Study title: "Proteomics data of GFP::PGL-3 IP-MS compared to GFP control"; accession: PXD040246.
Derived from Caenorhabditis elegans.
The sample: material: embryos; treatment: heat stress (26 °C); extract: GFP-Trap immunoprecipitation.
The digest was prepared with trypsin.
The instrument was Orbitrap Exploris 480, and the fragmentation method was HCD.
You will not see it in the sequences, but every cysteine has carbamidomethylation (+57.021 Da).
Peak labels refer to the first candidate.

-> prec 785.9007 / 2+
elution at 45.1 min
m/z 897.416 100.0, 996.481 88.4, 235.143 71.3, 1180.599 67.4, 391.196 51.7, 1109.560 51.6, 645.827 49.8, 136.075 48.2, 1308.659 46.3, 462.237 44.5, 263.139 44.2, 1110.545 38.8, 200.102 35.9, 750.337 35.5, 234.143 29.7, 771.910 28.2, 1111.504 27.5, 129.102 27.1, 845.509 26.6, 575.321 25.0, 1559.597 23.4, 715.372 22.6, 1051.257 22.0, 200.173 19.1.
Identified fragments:
y2 +SK 234.143
y6 750.337
y7 +F 897.416
y8 +V 996.481
y9 +L 1109.560
y10 +A 1180.599
y11 +Q 1308.659
b2 +YV 263.139
b3 +Q 391.196
b4 +A 462.237
b5 +L 575.321
y1-H2O 129.102
y11-H2O++ 645.827
a2 235.143
internal QA 200.102
Y immonium 136.075
Plausible peptides:
- YVQALVFCDQISK - 99%
PTMs: only the fixed ones | Calculated monoisotopic mass: 1569.7861 Da | Explained intensity: 80% | Bond coverage: 7 of 12 | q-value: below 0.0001 | Stretches of unproven order: Y1-V2, C8-I11, S12-K13